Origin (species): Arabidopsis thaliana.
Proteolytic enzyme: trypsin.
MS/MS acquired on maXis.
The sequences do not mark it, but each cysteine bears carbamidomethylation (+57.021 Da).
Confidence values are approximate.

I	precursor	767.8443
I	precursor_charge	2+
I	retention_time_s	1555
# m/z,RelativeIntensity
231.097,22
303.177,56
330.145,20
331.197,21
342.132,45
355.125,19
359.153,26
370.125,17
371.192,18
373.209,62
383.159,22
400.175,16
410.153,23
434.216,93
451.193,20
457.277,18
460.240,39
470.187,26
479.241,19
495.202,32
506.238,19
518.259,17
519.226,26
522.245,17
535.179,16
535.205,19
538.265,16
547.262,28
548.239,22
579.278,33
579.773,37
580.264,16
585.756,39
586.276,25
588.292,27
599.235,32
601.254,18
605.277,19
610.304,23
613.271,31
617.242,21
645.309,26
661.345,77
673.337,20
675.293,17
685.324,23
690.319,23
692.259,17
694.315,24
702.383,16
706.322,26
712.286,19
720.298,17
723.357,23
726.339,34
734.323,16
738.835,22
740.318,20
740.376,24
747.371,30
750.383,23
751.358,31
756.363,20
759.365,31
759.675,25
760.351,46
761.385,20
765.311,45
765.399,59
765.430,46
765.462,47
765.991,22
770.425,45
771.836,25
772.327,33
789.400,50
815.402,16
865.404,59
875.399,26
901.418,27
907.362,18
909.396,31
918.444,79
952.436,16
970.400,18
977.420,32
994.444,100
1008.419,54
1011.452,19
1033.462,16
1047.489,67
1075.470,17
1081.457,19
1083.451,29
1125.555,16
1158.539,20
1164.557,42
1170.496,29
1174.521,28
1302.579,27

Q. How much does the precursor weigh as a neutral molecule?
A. Mass (neutral) 1533.674 Da, computed as (m/z − 1.00728) × 2.

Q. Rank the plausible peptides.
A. ETEQEEQNIMQR
Match probability: 0.99

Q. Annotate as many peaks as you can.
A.
- 303.177: y2
- 434.216: y3
- 661.345: y5
- 789.400: y6
- 918.444: y7
- 1047.489: y8
- 231.097: b2
- 617.242: b5
- 901.418: y7-NH3
- 579.278: y9-H2O^2+
- 694.315: y11-H2O^2+
- 342.132: b3-H2O
- 470.187: b4-H2O
- 599.235: b5-H2O
- 1083.451: b9-H2O
- 359.153: int TEQ